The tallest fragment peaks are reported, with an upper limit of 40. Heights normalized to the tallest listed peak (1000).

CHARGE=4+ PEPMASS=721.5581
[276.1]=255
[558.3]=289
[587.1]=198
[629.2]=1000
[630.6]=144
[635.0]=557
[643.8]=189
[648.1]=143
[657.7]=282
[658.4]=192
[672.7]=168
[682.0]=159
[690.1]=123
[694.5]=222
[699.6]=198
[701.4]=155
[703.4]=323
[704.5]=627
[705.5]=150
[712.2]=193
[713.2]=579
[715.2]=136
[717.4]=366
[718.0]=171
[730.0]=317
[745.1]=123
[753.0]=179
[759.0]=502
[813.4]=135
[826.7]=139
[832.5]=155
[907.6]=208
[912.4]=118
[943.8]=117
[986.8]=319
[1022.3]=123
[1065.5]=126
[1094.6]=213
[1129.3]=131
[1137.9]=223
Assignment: C(cam)DNGYSGSASATSHHGKGESGSEGSLSEK (0.99)
Formula: C113H175N37O50S; Mass error: +0.8 ppm; Cleavages seen: 9 of 28; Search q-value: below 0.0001; Measured neutral mass: 2882.203 Da; Residues the ladder does not order: C1-Y5, T12-H14, H15-G16, K17-K29
Fragment annotation: 648.1 -> y13++, 745.1 -> y15++, 907.6 -> y18++, 629.2 -> y19+++, 986.8 -> y20++, 1022.3 -> y21++, 682.0 -> y21+++, 1065.5 -> y22++, 730.0 -> y23+++, 1137.9 -> y24++, 759.0 -> y24+++, 912.4 -> b9, 276.1 -> y2 or b2, 658.4 -> y20+++ or b20-H2O+++, 717.4 -> prec-H2O++++

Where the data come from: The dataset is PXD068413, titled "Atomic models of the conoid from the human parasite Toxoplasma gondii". Sample from Toxoplasma gondii. The proteins were cleaved with trypsin. Data were collected on Orbitrap Eclipse. Fragments were measured at unit resolution, so match them within 0.5 m/z.